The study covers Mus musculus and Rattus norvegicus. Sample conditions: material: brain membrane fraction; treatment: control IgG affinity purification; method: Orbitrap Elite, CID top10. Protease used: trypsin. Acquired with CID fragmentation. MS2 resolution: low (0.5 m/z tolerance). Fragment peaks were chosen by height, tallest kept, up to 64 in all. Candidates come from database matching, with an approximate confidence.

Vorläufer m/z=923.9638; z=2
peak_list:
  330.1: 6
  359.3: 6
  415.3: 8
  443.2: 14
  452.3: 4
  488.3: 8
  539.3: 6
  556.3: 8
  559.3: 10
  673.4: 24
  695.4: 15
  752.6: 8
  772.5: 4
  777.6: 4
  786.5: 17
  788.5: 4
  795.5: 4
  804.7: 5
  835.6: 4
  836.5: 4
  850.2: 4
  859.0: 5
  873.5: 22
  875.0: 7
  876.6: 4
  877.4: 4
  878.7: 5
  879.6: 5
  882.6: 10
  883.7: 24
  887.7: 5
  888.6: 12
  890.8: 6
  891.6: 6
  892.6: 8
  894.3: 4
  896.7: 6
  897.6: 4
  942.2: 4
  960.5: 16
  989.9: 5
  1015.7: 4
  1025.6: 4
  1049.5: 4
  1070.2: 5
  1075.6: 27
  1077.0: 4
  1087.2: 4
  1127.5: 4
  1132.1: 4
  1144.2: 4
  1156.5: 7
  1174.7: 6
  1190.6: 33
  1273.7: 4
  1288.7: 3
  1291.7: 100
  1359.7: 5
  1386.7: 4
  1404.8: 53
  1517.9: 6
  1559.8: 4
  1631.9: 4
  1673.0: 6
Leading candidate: SQNIITDS[+27.9949]SSLNAEAIR
Assignment confidence: probable, 90%
Other candidates: nothing close
Modifications: formylation on S8; Molecular formula: C75H127N23O31; Theoretical neutral mass: 1845.9068 Da; Precursor mass error: +3.4 ppm; Bond coverage: 14 of 16; Neutral mass: 1845.913 Da; Order not fixed by the main ion series: S1-Q2, I16-R17
Annotated peaks:
ion	m/z
y3	359.3
y4	488.3
y5	559.3
y6	673.4
y7	786.5
y8	873.5
y9	960.5
y10	1075.6
y11	1190.6
y12	1291.7
y13	1404.8
y14	1517.9
y15	1631.9
b3	330.1
b4	443.2
b5	556.3
b7	772.5
b11	1174.7
b12	1288.7
b13	1359.7
b15	1559.8
y12-H2O	1273.7
y13-H2O	1386.7
b5-NH3	539.3
a4	415.3